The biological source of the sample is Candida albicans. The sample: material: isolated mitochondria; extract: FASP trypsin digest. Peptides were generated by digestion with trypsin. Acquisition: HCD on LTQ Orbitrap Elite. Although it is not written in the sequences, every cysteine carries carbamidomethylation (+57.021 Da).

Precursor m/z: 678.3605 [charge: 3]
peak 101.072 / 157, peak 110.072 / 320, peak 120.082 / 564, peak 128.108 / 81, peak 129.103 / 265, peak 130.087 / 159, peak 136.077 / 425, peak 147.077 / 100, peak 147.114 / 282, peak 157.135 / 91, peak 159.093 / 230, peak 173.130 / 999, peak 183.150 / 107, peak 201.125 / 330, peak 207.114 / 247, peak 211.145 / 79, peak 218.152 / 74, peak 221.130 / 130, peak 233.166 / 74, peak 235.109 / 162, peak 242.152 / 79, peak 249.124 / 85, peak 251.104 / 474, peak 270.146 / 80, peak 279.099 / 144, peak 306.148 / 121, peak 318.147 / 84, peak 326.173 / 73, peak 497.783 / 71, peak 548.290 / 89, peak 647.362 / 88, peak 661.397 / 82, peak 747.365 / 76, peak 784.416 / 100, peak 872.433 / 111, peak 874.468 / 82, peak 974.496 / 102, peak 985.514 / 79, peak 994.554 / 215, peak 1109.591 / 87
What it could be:
1. TVSFTFGALDPIHVAQMAK (90%)
Modified residues: none | Precursor error: +7.1 ppm | Cleavages seen: 8 of 18 | Observed mass: 2032.060 Da | Order taken from the database: T1-V2, S3-L9, P11-I12, A15-M17
Annotation: 147.114 (y1) | 218.152 (y2) | 548.290 (y5) | 647.362 (y6) | 784.416 (y7) | 994.554 (y9) | 497.783 (y9^2) | 1109.591 (y10) | 201.125 (b2) | 129.103 (y1-H2O) | 130.087 (y1-NH3) | 270.146 (b3-H2O) | 173.130 (a2) | 183.150 (int(PI-CO)) | 207.114 (int(SF-CO)) | 211.145 (int(PI)) | 221.130 (int(FT-CO)) | 235.109 (int(SF)) | 242.152 (int(GAL)) | 249.124 (int(FT)) | 306.148 (int(TFG)) | 326.173 (int(LDP)) | 101.072 (Imm-Q) | 110.072 (Imm-H) | 120.082 (Imm-F)